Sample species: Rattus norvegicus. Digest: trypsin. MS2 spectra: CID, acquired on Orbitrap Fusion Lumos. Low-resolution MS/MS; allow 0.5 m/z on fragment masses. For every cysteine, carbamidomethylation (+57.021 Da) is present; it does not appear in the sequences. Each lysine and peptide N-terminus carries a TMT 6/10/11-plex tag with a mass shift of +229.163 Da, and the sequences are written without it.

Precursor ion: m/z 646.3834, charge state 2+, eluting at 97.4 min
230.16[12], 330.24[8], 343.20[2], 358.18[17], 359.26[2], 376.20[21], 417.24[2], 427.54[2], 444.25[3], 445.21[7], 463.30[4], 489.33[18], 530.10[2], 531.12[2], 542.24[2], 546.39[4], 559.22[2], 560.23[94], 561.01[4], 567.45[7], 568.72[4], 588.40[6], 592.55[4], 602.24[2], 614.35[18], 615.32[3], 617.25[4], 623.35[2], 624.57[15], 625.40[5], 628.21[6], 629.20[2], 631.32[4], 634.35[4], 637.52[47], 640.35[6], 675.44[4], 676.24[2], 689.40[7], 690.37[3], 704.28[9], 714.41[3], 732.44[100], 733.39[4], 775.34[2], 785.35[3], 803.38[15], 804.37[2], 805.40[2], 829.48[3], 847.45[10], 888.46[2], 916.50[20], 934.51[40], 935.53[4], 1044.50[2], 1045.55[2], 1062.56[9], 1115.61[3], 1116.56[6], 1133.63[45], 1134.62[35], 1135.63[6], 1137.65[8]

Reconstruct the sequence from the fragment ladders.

Since the precursor at m/z 646.3834 has charge 2+, its neutral mass is 1290.752 Da.

y ladder (C-terminus first), start = water + proton (19.018):
y1 376.20: +357.18 = K(+229.16)
y2 489.33: +113.13 = L/I
y3 588.40: +99.07 = V
y4 675.44: +87.04 = S
y5 732.44: +57.00 = G
y6 847.45: +115.01 = D
y7 934.51: +87.06 = S
Step from the final y ion to the whole peptide (MH+): 357.25 = Q with the terminal +229.16

The b series goes from the N-terminus, and its starting value is a proton (1.007):
b1 358.18: +357.17 = Q with the terminal +229.16
b2 445.21: +87.03 = S
b3 560.23: +115.02 = D
b4 617.25: +57.02 = G
b5 704.28: +87.03 = S
b6 803.38: +99.10 = V
b7 916.50: +113.12 = L/I
From the final b ion to the full peptide (MH+, water subtracted): 357.25 = K(+229.16)

Match: QSDGSVLK, calculated mass 1290.755 Da. The ladders do not distinguish L from I.

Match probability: 0.99
What each peak is: 330.24 (a(1)), 358.18 (b(1)), 376.20 (y(1)), 417.24 (a(2)), 445.21 (b(2)), 489.33 (y(2)), 542.24 (b(3)-18), 560.23 (b(3)), 588.40 (y(3)), 617.25 (b(4)), 637.52 (precursor-18(2+)), 675.44 (y(4)), 704.28 (b(5)), 714.41 (y(5)-18), 732.44 (y(5)), 733.39 (y(5) 13C), 775.34 (a(6)), 785.35 (b(6)-18), 803.38 (b(6)), 804.37 (b(6) 13C), 829.48 (y(6)-18), 847.45 (y(6)), 916.50 (b(7)), 934.51 (y(7)), 935.53 (y(7) 13C)